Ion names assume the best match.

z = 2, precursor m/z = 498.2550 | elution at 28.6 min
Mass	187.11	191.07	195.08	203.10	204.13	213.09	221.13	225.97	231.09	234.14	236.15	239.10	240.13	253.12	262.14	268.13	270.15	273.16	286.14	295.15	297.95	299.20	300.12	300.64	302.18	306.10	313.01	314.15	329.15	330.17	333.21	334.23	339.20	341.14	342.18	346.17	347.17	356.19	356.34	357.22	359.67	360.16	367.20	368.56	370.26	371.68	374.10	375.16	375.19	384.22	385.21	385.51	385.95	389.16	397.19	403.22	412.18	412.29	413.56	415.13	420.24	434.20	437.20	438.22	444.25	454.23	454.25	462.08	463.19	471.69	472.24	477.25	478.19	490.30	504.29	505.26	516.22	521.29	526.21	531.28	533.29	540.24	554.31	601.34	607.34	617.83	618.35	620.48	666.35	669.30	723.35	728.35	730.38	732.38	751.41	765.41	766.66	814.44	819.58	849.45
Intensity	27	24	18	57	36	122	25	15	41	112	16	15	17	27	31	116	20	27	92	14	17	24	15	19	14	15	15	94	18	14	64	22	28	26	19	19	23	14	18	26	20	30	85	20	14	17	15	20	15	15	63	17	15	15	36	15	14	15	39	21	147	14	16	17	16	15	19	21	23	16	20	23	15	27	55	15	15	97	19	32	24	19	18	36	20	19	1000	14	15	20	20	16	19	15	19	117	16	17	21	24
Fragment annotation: 234.14 [y2+ +SK]; 333.21 [y3+ +V]; 420.24 [y4+ +S]; 521.29 [y5+ +T]; 618.35 [y6+ +P]; 765.41 [y7+ +F]; 231.09 [b2+ +ET]; 403.22 [y4-NH3+]; 849.45 [y8-NH3+]; 213.09 [b2-H2O+]; 360.16 [b3-H2O+]; 203.10 [a2+]; 268.13 [PTS-H2O internal]; 286.14 [PTS internal]; 346.17 [TFP internal]; 375.19 [TSVS internal]; 385.21 [PTSV internal]; 472.24 [PTSVS internal]
Suggested sequence: ETFPTSVSK - 99%
PTMs: none
Elemental formula: C44H70N10O16
Calculated mass: 994.4971 Da
Share of listed intensity explained: 54%
Cleavages seen: 6 of 8
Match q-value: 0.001
Precursor neutral mass: 994.495 Da
Termini: one end was not made by the enzyme

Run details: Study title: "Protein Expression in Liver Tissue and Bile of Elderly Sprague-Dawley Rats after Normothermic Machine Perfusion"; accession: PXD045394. This one is from Rattus norvegicus. The enzyme used for digestion was trypsin. Instrument | impact II.